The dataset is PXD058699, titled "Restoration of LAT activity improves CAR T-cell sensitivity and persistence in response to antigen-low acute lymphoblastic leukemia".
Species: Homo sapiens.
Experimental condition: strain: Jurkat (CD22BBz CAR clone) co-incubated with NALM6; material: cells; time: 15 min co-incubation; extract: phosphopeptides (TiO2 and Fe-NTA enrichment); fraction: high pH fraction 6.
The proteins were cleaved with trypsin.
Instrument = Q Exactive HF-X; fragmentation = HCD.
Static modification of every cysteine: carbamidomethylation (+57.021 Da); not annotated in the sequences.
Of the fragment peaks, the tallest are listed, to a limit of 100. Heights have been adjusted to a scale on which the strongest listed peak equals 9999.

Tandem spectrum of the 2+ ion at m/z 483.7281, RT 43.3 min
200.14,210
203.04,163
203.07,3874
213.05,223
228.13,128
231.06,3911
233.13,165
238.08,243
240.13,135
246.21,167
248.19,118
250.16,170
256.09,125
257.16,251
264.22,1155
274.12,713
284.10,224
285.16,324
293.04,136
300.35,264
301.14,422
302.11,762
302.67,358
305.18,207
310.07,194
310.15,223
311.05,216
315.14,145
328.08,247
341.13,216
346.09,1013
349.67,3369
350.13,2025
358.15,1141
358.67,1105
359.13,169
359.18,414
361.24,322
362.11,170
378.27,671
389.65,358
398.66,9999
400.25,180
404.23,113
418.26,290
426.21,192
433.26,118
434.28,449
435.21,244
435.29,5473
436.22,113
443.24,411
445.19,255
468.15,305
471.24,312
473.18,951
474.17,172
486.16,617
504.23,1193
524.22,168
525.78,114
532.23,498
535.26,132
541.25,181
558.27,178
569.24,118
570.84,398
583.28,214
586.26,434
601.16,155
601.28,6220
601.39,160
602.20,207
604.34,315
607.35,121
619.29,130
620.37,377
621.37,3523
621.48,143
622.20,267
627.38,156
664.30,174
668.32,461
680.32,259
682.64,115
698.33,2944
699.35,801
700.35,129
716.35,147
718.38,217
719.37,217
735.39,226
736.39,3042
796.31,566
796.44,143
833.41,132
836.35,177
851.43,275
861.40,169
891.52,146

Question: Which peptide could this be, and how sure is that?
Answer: DDDWGNIK(+4.03), high

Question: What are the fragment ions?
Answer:
mz,ion
203.07,a2
213.05,b2-H2O
231.06,b2
246.21,y2-H2O
264.22,y2
285.16,GNI internal
302.67,y5-NH3++
328.08,b3-H2O
346.09,b3
358.15,WGN internal
359.13,DWG internal
361.24,y3-NH3
378.27,y3
418.26,y4-NH3
426.21,y7++
435.29,y4
471.24,WGNI internal
473.18,DWGN internal
604.34,y5-NH3
621.37,y5
718.38,y6-H2O
719.37,y6-NH3
736.39,y6
833.41,y7-H2O
851.43,y7